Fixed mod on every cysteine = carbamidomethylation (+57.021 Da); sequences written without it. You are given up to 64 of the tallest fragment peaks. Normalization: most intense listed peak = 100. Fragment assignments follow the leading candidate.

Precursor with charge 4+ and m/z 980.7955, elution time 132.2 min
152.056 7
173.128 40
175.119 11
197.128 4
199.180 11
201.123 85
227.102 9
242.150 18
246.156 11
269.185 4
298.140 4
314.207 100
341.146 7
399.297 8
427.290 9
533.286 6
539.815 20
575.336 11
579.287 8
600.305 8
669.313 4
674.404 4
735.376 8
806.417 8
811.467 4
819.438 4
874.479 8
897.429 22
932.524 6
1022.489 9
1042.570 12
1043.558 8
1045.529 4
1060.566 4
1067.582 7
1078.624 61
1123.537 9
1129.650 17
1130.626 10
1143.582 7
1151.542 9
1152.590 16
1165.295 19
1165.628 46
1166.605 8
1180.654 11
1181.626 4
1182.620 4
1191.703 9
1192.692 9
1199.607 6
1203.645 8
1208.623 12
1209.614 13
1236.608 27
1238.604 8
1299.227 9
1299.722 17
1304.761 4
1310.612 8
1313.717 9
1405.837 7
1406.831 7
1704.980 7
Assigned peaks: 173.13 -> a2+, 197.13 -> int PV, 201.12 -> b2+, 227.10 -> int PE, 298.14 -> int PAE, 314.21 -> b3+, 399.30 -> a4+, 427.29 -> b4+, 539.82 -> y10++, 575.34 -> y5+, 674.40 -> y6+, 811.47 -> y7+, 1078.62 -> y10+, 1129.65 -> y21++, 1165.30 -> y32+++, 1165.63 -> y32+++ iso1, 1191.70 -> y11+, 1299.23 -> y24++, 1299.72 -> y24++ iso1, 1405.84 -> y13+, 1406.83 -> y13+ iso1, 1704.98 -> y16+
Best match: TVLIPAENEKDLPEIPDNVKEGLTIIPVAHVSEVLK (highly likely, 90%)
Molecular formula: C177H295N43O56 | Error: -0.7 ppm | Matched intensity: 57% | Bond coverage: 12 of 35 | From protein: Lon protease (lon, Q5LQ83) | Residues: 730-765 | Neutral mass: 3919.153 Da | Stretches of unproven order: T1-V2, P5-L12, P13-I15, P16-K20, E21-L23, T24-I25, P27-A29, S32-K36

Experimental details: Species listed for the study: Alteromonas macleodii and Ruegeria pomeroyi DSS-3. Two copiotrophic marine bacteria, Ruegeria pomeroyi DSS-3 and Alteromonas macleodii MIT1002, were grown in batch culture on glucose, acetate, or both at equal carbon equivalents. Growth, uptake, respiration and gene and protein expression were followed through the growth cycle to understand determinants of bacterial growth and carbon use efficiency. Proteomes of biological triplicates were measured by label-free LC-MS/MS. Sample conditions: strain: DSS-3; material: cells; medium: glucose + acetate. Proteins were cut into peptides with trypsin. Analysis was carried out on Orbitrap Fusion.